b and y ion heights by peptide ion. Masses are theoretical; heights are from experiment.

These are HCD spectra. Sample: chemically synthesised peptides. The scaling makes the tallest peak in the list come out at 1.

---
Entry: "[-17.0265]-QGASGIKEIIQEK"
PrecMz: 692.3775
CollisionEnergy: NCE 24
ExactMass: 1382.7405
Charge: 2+
m_z: [147.113, 240.098, 276.155, 327.130, 384.151, 404.214, 434.232, 444.263, 490.774, 497.235, 500.806, 517.298, 529.316, 554.803, 572.832, 608.351, 619.325, 630.382, 754.373, 759.425, 867.457, 887.520, 980.541, 1000.604, 1057.625, 1108.600, 1237.642]
rel_int: [0.71, 0.05, 1.00, 0.12, 0.40, 0.71, 0.04, 0.08, 0.19, 0.46, 0.07, 0.52, 0.26, 0.08, 0.25, 0.08, 0.14, 0.42, 0.42, 0.69, 0.60, 0.74, 0.55, 0.10, 0.05, 0.32, 0.29]
assignment: ["y1", "b3", "y2", "b4", "b5", "y3", "b9++", "y7++", "b10++", "b6", "y8++", "y4", "y9++", "b11++", "y10++", "y11++", "b12++", "y5", "b8", "y6", "b9", "y7", "b10", "y8", "y9", "b11", "b12"]

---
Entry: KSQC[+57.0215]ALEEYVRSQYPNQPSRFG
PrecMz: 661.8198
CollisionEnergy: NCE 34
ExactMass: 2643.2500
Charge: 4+
m_z: [216.134, 223.108, 252.615, 282.150, 344.193, 379.209, 451.728, 466.241, 504.223, 563.294, 575.261, 682.835, 688.345, 691.352, 694.662, 718.855, 726.351, 768.389, 790.380, 805.395, 817.387, 849.921, 871.912, 902.448, 914.442, 946.430, 977.460, 978.964]
rel_int: [0.03, 0.09, 0.01, 0.17, 0.04, 0.03, 0.07, 0.13, 0.03, 1.00, 0.13, 0.03, 0.09, 0.12, 0.03, 0.02, 0.05, 0.03, 0.35, 0.09, 0.06, 0.06, 0.24, 0.07, 0.02, 0.04, 0.06, 0.03]
assignment: ["b2", "y2", "b4++", "y5++", "b3", "y3", "y8++", "y4", "b4", "y5", "b5", "b11++", "b6", "y6", "b17+++", "y12++", "b12++", "y13++", "b13++", "y7", "b7", "y14++", "b14++", "y8", "y15++", "b8", "b16++", "y16++"]

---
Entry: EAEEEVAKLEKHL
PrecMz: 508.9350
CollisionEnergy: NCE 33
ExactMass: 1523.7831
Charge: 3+
m_z: [132.102, 201.087, 269.161, 320.195, 330.130, 384.242, 397.256, 419.761, 459.172, 469.295, 526.298, 533.816, 598.338, 639.382, 662.859, 698.378, 767.477, 838.515, 937.583, 999.499, 1066.625, 1195.668]
rel_int: [0.08, 0.69, 1.00, 0.03, 0.17, 0.07, 0.21, 0.16, 0.15, 0.26, 0.16, 0.34, 0.85, 0.23, 0.64, 0.53, 0.20, 0.34, 0.13, 0.05, 0.05, 0.03]
assignment: ["y1", "b2", "y2", "y5++", "b3", "y6++", "y3", "y7++", "b4", "y8++", "y4", "y9++", "y10++", "y5", "y11++", "y12++", "y6", "y7", "y8", "b9", "y9", "y10"]

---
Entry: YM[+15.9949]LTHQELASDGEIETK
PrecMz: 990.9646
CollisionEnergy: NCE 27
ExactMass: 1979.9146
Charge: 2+
m_z: [248.160, 311.106, 377.203, 424.190, 490.287, 525.238, 662.297, 676.351, 728.849, 746.325, 779.373, 790.355, 791.378, 835.915, 878.410, 909.433, 919.398, 949.447, 1032.482, 1062.531, 1103.519, 1191.574, 1305.578, 1319.633, 1456.691, 1491.642, 1557.739, 1604.726, 1670.823, 1733.769]
rel_int: [1.00, 0.33, 0.50, 0.17, 0.50, 0.17, 0.33, 1.00, 0.67, 0.33, 0.50, 0.33, 0.33, 0.67, 0.67, 0.17, 0.33, 0.67, 0.50, 0.50, 0.50, 0.67, 0.50, 0.50, 0.50, 0.50, 0.17, 0.17, 0.33, 0.33]
assignment: ["y2", "b2", "y3", "b3", "y4", "b4", "b5", "y6", "y13++", "b13++", "y14++", "b6", "y7", "y15++", "y8", "y16++", "b7", "y9", "b8", "y10", "b9", "y11", "b11", "y12", "y13", "b13", "y14", "b14", "y15", "b15"]

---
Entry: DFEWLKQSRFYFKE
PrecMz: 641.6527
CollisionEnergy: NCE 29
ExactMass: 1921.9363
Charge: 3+
m_z: [148.060, 263.103, 276.155, 392.145, 423.224, 488.748, 552.777, 578.225, 586.287, 595.801, 616.825, 669.336, 673.367, 691.309, 733.356, 750.867, 766.406, 824.401, 830.928, 888.449, 889.457, 904.462, 976.489, 1104.547, 1232.642]
rel_int: [0.79, 0.62, 0.23, 0.51, 0.09, 0.06, 0.13, 0.17, 0.04, 0.08, 0.51, 0.08, 0.64, 0.09, 0.04, 0.17, 1.00, 0.32, 0.92, 0.42, 0.13, 0.02, 0.04, 0.08, 0.04]
assignment: ["y1", "b2", "y2", "b3", "y3", "y7++", "y8++", "b4", "y4", "b9++", "y9++", "b10++", "y10++", "b5", "y5", "b11++", "y11++", "b12++", "y12++", "b13++", "y6", "y13++", "y7", "y8", "y9"]